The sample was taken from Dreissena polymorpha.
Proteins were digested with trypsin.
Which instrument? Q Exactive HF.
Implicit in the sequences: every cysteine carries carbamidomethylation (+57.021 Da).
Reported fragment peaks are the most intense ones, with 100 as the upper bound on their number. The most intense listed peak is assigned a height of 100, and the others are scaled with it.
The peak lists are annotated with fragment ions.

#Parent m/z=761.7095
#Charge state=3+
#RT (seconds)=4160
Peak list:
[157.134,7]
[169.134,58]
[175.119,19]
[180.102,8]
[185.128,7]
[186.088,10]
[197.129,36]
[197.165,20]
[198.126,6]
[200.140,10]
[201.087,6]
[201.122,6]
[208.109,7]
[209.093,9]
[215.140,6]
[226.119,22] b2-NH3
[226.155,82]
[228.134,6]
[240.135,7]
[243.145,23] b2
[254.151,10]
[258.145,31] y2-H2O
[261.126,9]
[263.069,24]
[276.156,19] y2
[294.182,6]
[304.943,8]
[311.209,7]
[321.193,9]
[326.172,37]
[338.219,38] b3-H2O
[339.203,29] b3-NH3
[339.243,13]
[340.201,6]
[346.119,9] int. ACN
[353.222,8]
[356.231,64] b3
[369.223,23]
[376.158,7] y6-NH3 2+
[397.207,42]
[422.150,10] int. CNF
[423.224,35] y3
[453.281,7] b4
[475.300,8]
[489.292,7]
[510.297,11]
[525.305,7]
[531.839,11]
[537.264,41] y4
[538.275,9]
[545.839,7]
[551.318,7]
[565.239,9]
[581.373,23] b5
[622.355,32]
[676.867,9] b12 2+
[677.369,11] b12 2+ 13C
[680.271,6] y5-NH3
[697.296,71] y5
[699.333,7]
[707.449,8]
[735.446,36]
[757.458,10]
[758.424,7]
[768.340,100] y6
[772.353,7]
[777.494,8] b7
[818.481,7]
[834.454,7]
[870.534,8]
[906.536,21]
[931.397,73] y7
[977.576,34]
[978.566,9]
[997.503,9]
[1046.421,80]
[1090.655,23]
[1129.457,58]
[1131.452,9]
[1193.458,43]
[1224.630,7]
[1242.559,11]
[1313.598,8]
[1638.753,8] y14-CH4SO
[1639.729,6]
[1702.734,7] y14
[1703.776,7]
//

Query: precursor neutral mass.
2282.107 Da, i.e. (m/z − 1.00728) × 3.

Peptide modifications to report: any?
Yes, record oxidation on M11.

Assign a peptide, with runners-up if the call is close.
KNLPKPVDALM[Oxidation]EYACNFEK
Reliability: 99%
Other candidates: -

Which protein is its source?
Alpha-macroglobulin receptor-binding domain-containing protein (DPMN_092859, A0A9D4L2A4), residues 461 to 479.